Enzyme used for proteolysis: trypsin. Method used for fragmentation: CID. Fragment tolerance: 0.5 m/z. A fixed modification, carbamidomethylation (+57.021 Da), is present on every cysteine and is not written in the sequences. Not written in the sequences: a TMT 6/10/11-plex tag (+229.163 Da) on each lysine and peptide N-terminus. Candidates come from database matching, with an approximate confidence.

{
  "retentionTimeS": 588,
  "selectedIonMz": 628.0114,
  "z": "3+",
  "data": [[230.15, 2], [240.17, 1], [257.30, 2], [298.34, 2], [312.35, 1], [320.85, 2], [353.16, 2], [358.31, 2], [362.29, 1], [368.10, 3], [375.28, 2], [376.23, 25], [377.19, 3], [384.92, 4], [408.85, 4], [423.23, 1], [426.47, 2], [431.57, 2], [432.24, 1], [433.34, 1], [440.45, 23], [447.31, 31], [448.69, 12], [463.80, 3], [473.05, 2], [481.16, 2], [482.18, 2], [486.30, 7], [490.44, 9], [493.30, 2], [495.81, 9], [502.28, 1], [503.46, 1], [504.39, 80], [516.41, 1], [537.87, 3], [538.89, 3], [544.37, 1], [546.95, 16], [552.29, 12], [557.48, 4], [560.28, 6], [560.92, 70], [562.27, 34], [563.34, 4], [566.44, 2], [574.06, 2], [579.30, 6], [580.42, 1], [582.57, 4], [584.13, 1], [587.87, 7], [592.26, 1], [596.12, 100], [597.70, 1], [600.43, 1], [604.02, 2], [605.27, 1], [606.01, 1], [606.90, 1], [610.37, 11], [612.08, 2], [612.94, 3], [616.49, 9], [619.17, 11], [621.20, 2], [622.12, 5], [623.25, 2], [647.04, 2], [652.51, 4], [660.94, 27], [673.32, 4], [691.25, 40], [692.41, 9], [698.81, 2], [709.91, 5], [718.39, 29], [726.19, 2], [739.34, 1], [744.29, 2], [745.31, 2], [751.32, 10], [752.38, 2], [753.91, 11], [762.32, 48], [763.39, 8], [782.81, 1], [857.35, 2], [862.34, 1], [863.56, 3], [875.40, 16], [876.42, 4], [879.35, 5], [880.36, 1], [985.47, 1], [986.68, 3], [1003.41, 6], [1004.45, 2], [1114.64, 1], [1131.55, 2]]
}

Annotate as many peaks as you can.
376.23 y1
377.19 y1+i
440.45 b5^2
447.31 y2
486.30 b2
504.39 b6^2
552.29 b7-NH3^2 or b7-H2O^2
560.92 b7^2
562.27 y3
563.34 y3+i
596.12 b8^2
660.94 b9^2
673.32 y4-H2O
691.25 y4
692.41 y4+i
718.39 b10^2
744.29 y5-H2O
751.32 b4
752.38 b4+i
753.91 b11^2 or y11-H2O^2
762.32 y5
763.39 y5+i
875.40 y6
876.42 y6+i
879.35 b5
880.36 b5+i
1003.41 y7
1004.45 y7+i

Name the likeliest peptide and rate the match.
QQHQQQLAEDAK, 99%

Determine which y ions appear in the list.
y1, y2, y3, y4, y5, y6 and y7.

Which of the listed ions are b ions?
b2, b4, b5, b6, b7, b8, b9 and b10.